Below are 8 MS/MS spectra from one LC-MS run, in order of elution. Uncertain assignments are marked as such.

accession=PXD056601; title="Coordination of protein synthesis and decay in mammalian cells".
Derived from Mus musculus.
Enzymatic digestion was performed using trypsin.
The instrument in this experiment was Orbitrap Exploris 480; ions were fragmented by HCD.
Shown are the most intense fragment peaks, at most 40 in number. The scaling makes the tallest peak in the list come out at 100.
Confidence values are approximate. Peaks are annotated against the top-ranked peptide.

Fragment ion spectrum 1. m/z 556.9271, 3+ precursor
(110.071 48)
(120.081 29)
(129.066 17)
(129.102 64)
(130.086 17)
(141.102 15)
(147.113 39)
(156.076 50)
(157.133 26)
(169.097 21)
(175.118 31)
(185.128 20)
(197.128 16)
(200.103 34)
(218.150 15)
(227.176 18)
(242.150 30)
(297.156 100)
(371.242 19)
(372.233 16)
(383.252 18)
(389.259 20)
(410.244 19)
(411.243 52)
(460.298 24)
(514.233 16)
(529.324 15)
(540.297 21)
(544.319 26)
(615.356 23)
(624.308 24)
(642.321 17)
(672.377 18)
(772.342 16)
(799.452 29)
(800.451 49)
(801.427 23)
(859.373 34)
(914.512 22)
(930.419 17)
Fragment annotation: y1 +H at 156.076, y7 at 772.342, y8 +S at 859.373, y9 +A at 930.419, y10^2 +P at 514.233, b6 at 642.321, b6-H2O at 624.308, int. QPA at 297.156, immonium H at 110.071, immonium F at 120.081
Putative peptide: QNAISQPASGSTFSHH
Confidence in the match: 0.80
Alternative assignments: none

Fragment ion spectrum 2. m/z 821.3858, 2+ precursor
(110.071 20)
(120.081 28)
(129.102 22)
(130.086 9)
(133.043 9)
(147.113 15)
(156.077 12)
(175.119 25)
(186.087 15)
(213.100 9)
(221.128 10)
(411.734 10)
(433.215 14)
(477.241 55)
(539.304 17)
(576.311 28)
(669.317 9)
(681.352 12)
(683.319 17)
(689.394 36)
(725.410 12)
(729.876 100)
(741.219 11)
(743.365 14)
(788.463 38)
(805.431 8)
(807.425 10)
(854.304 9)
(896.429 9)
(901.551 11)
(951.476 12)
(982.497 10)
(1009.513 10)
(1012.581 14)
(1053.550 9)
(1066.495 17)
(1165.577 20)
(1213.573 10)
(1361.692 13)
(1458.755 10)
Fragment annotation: y1 +R at 175.119, y5 at 477.241, y6 +V at 576.311, y7 +L at 689.394, y8 +V at 788.463, y9 +I at 901.551, b6 at 741.219, b7 +I at 854.304, y10-H2O at 1012.581
Putative peptide: KSDIDEIVLVGGSTR, carrying an iron(III) ion in place of three protons (+52.911 Da) at an undetermined site
Confidence in the match: 0.40
Alternative assignments: none

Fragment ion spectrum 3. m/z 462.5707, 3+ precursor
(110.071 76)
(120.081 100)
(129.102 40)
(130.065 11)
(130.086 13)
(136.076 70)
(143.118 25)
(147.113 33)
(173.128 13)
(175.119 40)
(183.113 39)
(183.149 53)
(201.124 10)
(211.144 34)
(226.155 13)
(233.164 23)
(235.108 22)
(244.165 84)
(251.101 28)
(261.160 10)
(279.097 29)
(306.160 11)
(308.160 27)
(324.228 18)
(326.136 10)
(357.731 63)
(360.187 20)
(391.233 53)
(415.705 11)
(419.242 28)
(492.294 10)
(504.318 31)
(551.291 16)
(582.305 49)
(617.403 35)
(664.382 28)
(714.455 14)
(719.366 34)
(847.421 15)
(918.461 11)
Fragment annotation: y1 +R at 175.119, y2 +M at 306.160, y3 +L at 419.242, y4 +Y at 582.305, y5 +H at 719.366, y5^2 at 360.187, y6 +Q at 847.421, y7 +A at 918.461, y6-NH3^2 at 415.705, a2 at 143.118, immonium H at 110.071, immonium Y at 136.076
Putative peptide: GISD[-18.0106]LAQHYLMR
Confidence in the match: 0.50
Alternative assignments: GIS[-18.0106]DLAQHYLMR (0.35)

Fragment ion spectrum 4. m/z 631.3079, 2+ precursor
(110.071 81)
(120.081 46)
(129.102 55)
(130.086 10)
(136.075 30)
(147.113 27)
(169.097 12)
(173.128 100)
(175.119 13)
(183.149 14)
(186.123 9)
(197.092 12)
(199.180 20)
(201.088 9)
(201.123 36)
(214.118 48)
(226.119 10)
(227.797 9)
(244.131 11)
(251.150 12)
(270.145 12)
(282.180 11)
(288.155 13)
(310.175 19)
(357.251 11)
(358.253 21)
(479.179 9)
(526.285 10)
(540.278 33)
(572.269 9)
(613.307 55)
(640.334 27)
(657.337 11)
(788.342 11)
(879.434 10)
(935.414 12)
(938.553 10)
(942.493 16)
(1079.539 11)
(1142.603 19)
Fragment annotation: y2 +KY at 310.175, y4 +FD at 572.269, y6 +TD at 788.342, y7 +F at 935.414, b2 +VN at 214.118, b2-NH3 at 197.092, a2 at 186.123, int. TDFD at 479.179, immonium F at 120.081, immonium Y at 136.075
Putative peptide: VNLFTDFDKY
Confidence in the match: 0.99
Alternative assignments: none
PTMs: none; Monoisotopic mass: 1260.6027 Da; Mass error: -1.1 ppm; Matched intensity: 23%; Backbone bonds with an ion: 5 of 9; Stretches of unproven order: V1-N2, T5-D6, F7-D8, K9-Y10

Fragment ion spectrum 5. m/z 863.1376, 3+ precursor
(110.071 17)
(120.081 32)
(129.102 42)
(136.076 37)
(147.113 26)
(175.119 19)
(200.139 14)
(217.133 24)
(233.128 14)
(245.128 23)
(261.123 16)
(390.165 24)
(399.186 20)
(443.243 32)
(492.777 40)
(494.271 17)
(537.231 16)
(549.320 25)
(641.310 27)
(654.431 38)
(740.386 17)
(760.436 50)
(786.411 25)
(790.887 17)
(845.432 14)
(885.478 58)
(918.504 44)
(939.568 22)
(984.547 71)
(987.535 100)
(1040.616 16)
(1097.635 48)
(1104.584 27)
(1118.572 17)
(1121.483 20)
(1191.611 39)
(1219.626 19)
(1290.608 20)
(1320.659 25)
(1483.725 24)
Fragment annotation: y1 +K at 147.113, y9 at 987.535, y9^2 at 494.271, y10 +M at 1118.572, y11 +T at 1219.626, b7 at 786.411, b8 +V at 885.478, b8^2 at 443.243, b9 +V at 984.547, b9^2 at 492.777, b10 +L at 1097.635, b10^2 at 549.320, y1-H2O at 129.102, int. PSDV at 399.186, int. PSDVLE at 641.310
Putative peptide: KLNSNTQVVLLSATMPSDVLEVTK
Confidence in the match: 0.90
Alternative assignments: none
PTMs: none; Monoisotopic mass: 2586.3939 Da; Mass error: -1.1 ppm; Matched intensity: 48%; Backbone bonds with an ion: 8 of 23; Stretches of unproven order: K1-Q7, L11-A13, P16-T23

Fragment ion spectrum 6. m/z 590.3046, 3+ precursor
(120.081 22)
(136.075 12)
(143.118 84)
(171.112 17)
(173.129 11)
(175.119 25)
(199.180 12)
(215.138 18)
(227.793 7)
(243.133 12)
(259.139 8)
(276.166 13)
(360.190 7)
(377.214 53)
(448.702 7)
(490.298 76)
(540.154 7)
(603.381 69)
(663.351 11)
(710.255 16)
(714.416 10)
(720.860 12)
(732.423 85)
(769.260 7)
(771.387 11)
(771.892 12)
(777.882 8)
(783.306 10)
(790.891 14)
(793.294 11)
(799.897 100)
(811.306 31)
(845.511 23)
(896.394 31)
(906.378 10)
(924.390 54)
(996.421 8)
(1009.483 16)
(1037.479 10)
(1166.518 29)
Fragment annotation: y1 +R at 175.119, y2 +T at 276.166, y3 +T at 377.214, y4 +L at 490.298, y5 +I at 603.381, y6 +E at 732.423, y7 +I at 845.511, y11^2 at 663.351, y12^2 +D at 720.860, y13^2 +T at 771.387, y14^2 +G at 799.897, b2 +GL at 171.112, b7 at 710.255, b8 +T at 811.306, b9 +L at 924.390, b10 +I at 1037.479, b11 +E at 1166.518, y2-NH3 at 259.139, y3-NH3 at 360.190, y6-H2O at 714.416, y14-H2O^2 at 790.891, b8-H2O at 793.294, b9-H2O at 906.378, a2 at 143.118, a8 at 783.306, a9 at 896.394, a10 at 1009.483, int. TL at 215.138, int. IE at 243.133, y13^2+i at 771.892
Putative peptide: GLGTDEDTLIEILTTR with a sodium ion in place of a proton (+21.982 Da); the site is not settled
Confidence in the match: 0.90
Alternative assignments: none

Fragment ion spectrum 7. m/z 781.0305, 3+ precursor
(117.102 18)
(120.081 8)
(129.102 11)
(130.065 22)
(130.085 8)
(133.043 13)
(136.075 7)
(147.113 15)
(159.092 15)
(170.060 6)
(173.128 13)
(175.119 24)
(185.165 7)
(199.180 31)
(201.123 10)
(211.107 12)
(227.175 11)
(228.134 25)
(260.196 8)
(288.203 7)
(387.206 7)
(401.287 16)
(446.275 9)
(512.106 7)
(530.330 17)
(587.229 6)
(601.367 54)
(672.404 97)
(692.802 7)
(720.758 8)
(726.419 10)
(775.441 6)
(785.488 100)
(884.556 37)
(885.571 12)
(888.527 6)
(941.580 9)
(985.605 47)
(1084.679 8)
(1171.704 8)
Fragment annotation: y1 +R at 175.119, y2 +L at 288.203, y3 +L at 401.287, y4 +E at 530.330, y5 +A at 601.367, y6 +A at 672.404, y7 +L at 785.488, y8 +V at 884.556, y9 +T at 985.605, y10 +V at 1084.679, y11 +S at 1171.704, b2 +VQ at 228.134, b2-NH3 at 211.107, int. VT-CO at 173.128, int. LL-CO at 199.180, int. VT at 201.123, int. LL at 227.175
Putative peptide: VQDDEVGDGTTSVTVLAAELLR, carrying an iron(III) ion in place of three protons (+52.911 Da) at an undetermined site
Confidence in the match: 0.90
Alternative assignments: none

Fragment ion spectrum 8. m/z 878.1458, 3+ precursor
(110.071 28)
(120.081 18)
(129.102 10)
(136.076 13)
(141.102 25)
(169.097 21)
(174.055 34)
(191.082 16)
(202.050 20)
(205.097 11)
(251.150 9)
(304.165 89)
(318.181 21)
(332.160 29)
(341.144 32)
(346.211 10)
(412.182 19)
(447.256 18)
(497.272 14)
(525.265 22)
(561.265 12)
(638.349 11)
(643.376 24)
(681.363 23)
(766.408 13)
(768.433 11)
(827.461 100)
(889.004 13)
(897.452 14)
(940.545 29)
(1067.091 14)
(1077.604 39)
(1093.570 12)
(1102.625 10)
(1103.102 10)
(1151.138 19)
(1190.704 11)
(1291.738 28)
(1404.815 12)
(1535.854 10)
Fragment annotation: y3 +AQK at 346.211, y4 +T at 447.256, y6 +PV at 643.376, y8 +PS at 827.461, y9 +L at 940.545, y10 +H at 1077.604, y12 +TI at 1291.738, y13 +I at 1404.815, y14 +M at 1535.854, y14^2 at 768.433, y16^2 +LQ at 889.004, y20^2 at 1067.091, y22^2 +PA at 1151.138, b2 +W[+31.9898]L at 332.160, y1-H2O at 129.102, a1 at 191.082, a2 at 304.165, int. PA-CO at 141.102, int. PA at 169.097, int. IH at 251.150, int. PAGD at 341.144, int. PAGDA at 412.182, int. PVTAQ at 497.272, int. PAGDAL at 525.265, immonium H at 110.071
Putative peptide: W[+31.9898]LPAGDALLQMITIHLPSPVTAQK
Confidence in the match: 0.90
Alternative assignments: none
PTMs: dioxidation on W1; Monoisotopic mass: 2631.4094 Da; Mass error: +2.3 ppm; Matched intensity: 73%; Backbone bonds with an ion: 12 of 23; Stretches of unproven order: W1-L2, P3-A4, G5-L8, L9-Q10, T13-I14, P17-S18, P19-V20, A22-K24